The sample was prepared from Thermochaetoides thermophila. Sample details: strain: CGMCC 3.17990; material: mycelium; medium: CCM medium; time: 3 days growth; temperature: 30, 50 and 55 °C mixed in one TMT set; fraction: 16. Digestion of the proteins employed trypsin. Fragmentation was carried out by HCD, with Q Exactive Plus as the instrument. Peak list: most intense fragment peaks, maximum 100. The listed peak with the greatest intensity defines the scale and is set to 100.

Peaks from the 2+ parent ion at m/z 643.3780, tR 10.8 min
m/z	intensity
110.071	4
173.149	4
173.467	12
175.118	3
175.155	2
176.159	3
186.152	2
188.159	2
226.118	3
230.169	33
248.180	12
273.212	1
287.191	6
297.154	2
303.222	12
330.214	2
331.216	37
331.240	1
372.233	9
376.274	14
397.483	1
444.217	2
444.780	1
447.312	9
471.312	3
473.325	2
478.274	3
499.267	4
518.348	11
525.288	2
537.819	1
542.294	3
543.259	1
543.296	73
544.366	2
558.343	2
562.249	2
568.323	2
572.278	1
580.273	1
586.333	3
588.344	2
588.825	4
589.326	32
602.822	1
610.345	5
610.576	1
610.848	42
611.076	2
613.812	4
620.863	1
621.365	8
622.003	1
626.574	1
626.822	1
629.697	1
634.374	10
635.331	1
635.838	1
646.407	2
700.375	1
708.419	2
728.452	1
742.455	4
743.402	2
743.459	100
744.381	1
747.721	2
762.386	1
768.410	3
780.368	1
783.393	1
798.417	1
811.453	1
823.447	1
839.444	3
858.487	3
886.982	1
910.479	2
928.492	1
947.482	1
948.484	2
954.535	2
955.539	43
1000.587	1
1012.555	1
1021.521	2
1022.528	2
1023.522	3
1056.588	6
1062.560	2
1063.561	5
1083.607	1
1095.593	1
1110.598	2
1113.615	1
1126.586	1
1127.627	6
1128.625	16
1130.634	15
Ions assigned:
y1 +K[+229.1629] 376.274
y2 +A 447.312
y3 +A 518.348
y4 +Q 646.407
y5 +P 743.459
y5^2 372.233
y6 +D 858.487
y7 +P 955.539
y7^2 478.274
b1 +[+229.1629]-T 331.216
b3 +PD 543.296
b5 +PQ 768.410
b6 +A 839.444
b7 +A 910.479
b3-H2O 525.288
a1 303.222
a6 811.453
parent-H2O^2 634.374
internal-PQ 226.118
internal-PQA 297.154
internal-PDPQAA 580.273
cleaved tag 230.169
Likeliest peptide: [+229.1629]-TPDPQAAK[+229.1629]
Conf.: confident
Other candidates: n/a
Modified residues: a TMT 6/10/11-plex tag on the N-terminus and a TMT 6/10/11-plex tag on K8
Precursor mass error: -2.3 ppm
Explained intensity: 57%
Bonds covered: 7 of 7
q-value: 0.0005
Observed mass: 1284.741 Da
Residues the ladder does not order: none